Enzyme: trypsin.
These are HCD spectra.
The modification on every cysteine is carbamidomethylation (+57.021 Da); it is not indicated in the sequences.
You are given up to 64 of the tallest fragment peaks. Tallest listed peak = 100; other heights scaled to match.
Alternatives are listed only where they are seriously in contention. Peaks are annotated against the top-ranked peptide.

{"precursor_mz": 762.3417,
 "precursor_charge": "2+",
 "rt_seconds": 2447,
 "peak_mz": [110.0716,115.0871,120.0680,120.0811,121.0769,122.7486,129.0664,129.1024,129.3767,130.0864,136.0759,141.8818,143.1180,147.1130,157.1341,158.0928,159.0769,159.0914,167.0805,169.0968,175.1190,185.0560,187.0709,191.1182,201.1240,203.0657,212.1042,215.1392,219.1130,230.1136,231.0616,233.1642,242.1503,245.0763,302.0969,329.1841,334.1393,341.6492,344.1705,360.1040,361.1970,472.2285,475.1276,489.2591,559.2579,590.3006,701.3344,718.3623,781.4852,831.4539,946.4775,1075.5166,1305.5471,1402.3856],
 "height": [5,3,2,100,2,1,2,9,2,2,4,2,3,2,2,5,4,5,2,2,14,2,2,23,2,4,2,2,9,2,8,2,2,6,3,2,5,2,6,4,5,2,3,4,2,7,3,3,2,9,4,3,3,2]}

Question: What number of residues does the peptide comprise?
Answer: Peptide length = 12 residues.

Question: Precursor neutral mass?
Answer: Multiplying (m/z − 1.00728) by 2 gives a neutral mass of 1522.669 Da.

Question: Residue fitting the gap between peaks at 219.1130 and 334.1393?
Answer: The gap amounts to 115.0263; the matching residue is aspartate (D) at residue mass 115.0269.

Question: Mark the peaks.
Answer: 120.0811 = imm(F); 158.0928 = y1-NH3; 159.0769 = AD-CO internal; 159.0914 = imm(W); 175.1190 = y1; 187.0709 = AD internal; 191.1182 = a2; 203.0657 = DD-CO internal; 212.1042 = QT-H2O internal; 219.1130 = b2; 230.1136 = QT internal; 231.0616 = DD internal; 242.1503 = LQ internal; 245.0763 = DE internal; 302.0969 = ADD internal; 334.1393 = b3; 344.1705 = y2-NH3; 360.1040 = DDE internal; 361.1970 = y2; 472.2285 = y3-NH3; 475.1276 = DDED internal; 489.2591 = y3; 590.3006 = y4; 701.3344 = y5-NH3; 718.3623 = y5; 831.4539 = y6; 946.4775 = y7; 1075.5166 = y8; 1305.5471 = y10

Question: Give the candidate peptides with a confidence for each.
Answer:
* FADDEDLQTQWR - very strong

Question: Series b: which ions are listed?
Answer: b2 and b3.

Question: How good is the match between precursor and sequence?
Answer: The calculated m/z equals 762.3417; accordingly, the error equals 0.0 ppm.

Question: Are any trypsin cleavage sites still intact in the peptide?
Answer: Missed sites: 0.